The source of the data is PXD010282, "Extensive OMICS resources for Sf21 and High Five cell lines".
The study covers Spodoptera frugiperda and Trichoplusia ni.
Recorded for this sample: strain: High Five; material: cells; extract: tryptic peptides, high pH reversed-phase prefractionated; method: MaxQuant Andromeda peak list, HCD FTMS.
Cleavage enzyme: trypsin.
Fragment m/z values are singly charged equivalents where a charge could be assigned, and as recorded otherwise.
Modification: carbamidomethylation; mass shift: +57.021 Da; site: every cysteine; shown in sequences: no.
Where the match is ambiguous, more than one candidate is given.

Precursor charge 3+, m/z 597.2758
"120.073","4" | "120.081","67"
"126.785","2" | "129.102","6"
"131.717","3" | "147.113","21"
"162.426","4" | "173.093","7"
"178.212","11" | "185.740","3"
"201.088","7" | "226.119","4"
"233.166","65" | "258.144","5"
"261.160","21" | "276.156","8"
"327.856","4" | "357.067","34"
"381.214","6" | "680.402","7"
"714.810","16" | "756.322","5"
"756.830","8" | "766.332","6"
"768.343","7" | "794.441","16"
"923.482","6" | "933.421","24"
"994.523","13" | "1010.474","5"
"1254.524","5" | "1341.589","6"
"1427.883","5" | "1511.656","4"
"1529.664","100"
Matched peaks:
- 147.113: y1 +K
- 276.156: y2 +E
- 768.343: y6
- 1010.474: y8 +NK
- 1341.589: y11 +SDE
- 714.810: y12(2+) +S
- 1529.664: y13 +T
- 261.160: b2 +FL
- 129.102: y1-H2O
- 258.144: y2-H2O
- 1511.656: y13-H2O
- 756.322: y13-H2O(2+)
- 756.830: y13-NH3(2+)
- 233.166: a2
- 120.081: immonium F
First choice: FLTSSDENKSEFEEK, 99%
Calculated monoisotopic mass: 1788.8054 Da
Error: +0.1 ppm
Intensity explained: 67%
Bonds covered: 7 of 14
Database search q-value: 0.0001
Taxon: Trichoplusia ni
Observed mass: 1788.806 Da